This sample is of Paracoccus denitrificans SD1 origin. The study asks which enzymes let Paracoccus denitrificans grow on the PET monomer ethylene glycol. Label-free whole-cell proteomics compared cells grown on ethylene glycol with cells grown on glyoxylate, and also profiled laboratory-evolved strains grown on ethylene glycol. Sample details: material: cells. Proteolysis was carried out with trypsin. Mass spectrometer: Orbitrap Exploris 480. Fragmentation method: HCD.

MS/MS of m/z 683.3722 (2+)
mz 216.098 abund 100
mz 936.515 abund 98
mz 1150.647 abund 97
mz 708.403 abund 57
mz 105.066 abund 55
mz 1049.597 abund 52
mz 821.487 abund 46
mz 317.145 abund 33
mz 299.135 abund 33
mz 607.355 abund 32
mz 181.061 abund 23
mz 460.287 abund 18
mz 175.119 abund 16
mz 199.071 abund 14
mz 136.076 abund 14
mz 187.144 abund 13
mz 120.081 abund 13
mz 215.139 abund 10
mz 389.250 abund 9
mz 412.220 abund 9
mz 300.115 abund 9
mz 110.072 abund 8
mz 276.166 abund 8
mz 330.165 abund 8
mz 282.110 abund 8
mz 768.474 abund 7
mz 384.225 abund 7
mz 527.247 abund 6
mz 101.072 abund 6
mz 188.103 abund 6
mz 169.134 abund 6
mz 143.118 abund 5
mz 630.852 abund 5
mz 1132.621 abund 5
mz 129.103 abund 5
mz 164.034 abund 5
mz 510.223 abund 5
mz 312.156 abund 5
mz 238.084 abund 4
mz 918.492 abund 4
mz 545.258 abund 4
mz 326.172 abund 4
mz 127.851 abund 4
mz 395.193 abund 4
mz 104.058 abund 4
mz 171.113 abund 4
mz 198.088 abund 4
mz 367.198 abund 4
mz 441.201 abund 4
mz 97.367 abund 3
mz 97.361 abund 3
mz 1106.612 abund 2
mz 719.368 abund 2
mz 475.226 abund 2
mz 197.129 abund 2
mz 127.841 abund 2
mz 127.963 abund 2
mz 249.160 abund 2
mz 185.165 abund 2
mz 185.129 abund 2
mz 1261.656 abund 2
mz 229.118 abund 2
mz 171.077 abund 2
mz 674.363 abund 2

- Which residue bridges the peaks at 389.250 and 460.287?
  Taking the difference yields 71.037, in agreement with alanine (A), residue mass 71.037.

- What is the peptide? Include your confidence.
  SQTLDLTFALTR, 0.99

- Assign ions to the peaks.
  101.072: Q immonium | 120.081: F immonium | 175.119: y1 | 185.129: internal AL | 187.144: internal TL-CO | 188.103: a2 | 197.129: internal TL-H2O | 198.088: b2-H2O | 199.071: b2-NH3 | 215.139: internal TL | 216.098: b2 | 229.118: internal LD | 276.166: y2 | 299.135: b3-H2O | 300.115: b3-NH3 | 312.156: internal TLD-H2O | 317.145: b3 | 330.165: internal TLD | 389.250: y3 | 412.220: b4-H2O | 460.287: y4 | 527.247: b5-H2O | 545.258: b5 | 607.355: y5 | 630.852: y11-H2O++ | 674.363: precursor-H2O++ | 708.403: y6 | 821.487: y7 | 936.515: y8 | 1049.597: y9 | 1150.647: y10

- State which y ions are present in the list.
  y1, y2, y3, y4, y5, y6, y7, y8, y9 and y10.

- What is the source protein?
  Outer membrane protein assembly factor BamA (bamA, A1B971), residues 339 to 350.